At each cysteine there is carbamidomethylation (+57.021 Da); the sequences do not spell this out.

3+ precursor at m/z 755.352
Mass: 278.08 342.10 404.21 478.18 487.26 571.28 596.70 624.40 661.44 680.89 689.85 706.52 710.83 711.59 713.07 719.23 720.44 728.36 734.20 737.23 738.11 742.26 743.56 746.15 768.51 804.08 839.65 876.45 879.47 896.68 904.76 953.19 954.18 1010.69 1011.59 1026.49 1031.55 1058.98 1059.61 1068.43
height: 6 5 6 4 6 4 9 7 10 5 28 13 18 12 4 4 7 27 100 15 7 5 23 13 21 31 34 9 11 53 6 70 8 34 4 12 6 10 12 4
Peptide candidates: {"M[Oxidation]PDLNAADVEAAMRMVEGTAR": "very high"}
Modifications: oxidation on M1
Molecular formula: C91H154N28O33S3
Calculated monoisotopic mass: 2263.0395 Da
Matched intensity: 47%
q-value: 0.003
Protein: Large ribosomal subunit protein uL11 (rplK, Q06796)
Protein positions: 113-133
Taxon: Bacillus subtilis
Stretches of unproven order: A11-E17, G18-R21
Fragment assignments:
- b3-H2O+, 342.10
- y4+, 404.21
- y11++, 596.70
- y12++, 661.44
- y20+++, 706.52
- y13++, 710.83
- y14++, 768.51
- y15++, 804.08
- y16++, 839.65
- y17++, 896.68
- y18++, 953.19
- y19++, 1010.69
- y20++, 1058.98

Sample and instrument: This one is from Bacillus subtilis subsp. subtilis str. 168. Protease for the digest: trypsin. Fragmentation = CID. Low-resolution MS/MS; allow 0.5 m/z on fragment masses.